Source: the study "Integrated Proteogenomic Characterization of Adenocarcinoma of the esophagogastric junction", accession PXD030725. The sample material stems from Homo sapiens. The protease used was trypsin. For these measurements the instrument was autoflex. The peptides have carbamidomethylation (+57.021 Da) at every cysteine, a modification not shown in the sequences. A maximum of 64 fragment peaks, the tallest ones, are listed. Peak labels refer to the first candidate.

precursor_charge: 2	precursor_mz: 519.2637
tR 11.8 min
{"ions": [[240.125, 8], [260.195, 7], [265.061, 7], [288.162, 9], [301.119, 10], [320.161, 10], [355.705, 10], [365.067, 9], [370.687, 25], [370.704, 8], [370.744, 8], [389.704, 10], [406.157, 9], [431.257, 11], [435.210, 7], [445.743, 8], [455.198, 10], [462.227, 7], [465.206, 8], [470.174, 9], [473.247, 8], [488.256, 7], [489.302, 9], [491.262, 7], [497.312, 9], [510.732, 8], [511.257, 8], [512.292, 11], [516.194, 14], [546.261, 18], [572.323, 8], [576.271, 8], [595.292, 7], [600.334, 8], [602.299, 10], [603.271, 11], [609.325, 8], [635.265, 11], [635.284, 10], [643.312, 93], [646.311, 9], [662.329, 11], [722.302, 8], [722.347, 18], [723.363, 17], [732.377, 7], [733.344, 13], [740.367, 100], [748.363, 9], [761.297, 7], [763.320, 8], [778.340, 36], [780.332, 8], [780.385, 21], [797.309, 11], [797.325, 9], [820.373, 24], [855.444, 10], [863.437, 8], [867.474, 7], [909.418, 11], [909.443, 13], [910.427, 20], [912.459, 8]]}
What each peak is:
y(2)	260.195
y(5)	609.325
y(6)	723.363
y(7)	780.385
y(8)	909.443
b(5)	576.271
b(7)	778.340
b(7)-NH3	761.297
Leading candidate: KEGNFSDLK, 90%
PTMs: none; Chemical formula: C45H72N12O16; Calculated mass: 1036.5189 Da; Share of listed intensity explained: 14%; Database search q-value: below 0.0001; Precursor neutral mass: 1036.513 Da